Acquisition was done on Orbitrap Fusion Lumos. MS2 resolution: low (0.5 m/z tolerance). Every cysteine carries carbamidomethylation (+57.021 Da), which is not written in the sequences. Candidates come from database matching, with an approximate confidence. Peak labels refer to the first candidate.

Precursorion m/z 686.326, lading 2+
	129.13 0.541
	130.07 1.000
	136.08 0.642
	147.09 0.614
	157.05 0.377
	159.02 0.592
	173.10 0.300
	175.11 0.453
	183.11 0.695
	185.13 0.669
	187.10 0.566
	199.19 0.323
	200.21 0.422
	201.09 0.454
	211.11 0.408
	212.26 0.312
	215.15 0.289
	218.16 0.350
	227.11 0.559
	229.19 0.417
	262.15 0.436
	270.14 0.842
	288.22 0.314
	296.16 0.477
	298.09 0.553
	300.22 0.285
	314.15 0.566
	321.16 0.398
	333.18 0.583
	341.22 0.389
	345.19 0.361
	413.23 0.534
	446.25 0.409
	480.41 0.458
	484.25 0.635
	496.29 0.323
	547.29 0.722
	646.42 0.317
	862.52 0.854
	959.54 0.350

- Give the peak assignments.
  147.09 = y1; 262.15 = y2; 333.18 = y3; 446.25 = y4; 547.29 = y5; 646.42 = y6; 862.52 = y8; 959.54 = y9; 480.41 = y9++; 298.09 = b2; 413.23 = b3; 129.13 = y1-H2O; 270.14 = a2; 159.02 = immonium W

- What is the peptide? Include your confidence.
  [Gln->pyro-Glu]-QWDPSEVTLADK - 0.99

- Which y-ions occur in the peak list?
  y1, y2, y3, y4, y5, y6, y8 and y9.

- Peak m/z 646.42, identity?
  The peak at m/z 646.42 is the ion y6, which here means the last 6 residues (VTLADK), charge 1+.

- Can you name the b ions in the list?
  b2 and b3.